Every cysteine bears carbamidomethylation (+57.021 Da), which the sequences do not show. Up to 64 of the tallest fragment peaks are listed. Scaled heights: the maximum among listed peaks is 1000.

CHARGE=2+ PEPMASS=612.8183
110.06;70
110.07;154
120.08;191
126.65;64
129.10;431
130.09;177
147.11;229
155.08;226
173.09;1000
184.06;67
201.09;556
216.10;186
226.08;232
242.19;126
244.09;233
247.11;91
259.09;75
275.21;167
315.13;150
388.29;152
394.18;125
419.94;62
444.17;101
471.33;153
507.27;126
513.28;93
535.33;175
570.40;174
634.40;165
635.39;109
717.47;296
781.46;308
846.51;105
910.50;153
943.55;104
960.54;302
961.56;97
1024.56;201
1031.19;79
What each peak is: 120.08 imm F, 129.10 y1-H2O, 130.09 y1-NH3, 147.11 y1, 173.09 a2, 201.09 b2, 216.10 int. EN-CO, 226.08 int. EN-H2O, 242.19 int. LK, 244.09 int. EN, 247.11 int. VM[+15.9949], 275.21 y2, 315.13 b3, 388.29 y3, 394.18 int. FVM[+15.9949], 444.17 b4, 471.33 y4-CH4SO, 535.33 y4, 570.40 y5-CH4SO, 634.40 y5, 717.47 y6-CH4SO, 781.46 y6, 846.51 y7-CH4SO, 910.50 y7, 1024.56 y8
Leading candidate: AENEFVM[+15.9949]LKK - 0.99
Mods: oxidation on M7
Monoisotopic mass: 1223.6220 Da
Mass error: +0.0 ppm
Cleavages seen: 8 of 9
Protein match: Keratin, type II cytoskeletal 5 (KRT5, P13647)
Location: 268-277
Taxon: Homo sapiens
Peptide ends: one end was not made by the enzyme

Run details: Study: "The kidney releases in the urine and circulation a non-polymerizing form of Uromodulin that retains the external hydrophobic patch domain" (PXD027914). The sample was prepared from Homo sapiens. Sample conditions: material: urine; method: Orbitrap Exploris 480, FAIMS 3 compensation voltages, 180 min gradient. Enzymatic digestion was performed using trypsin. Fragmentation used: HCD.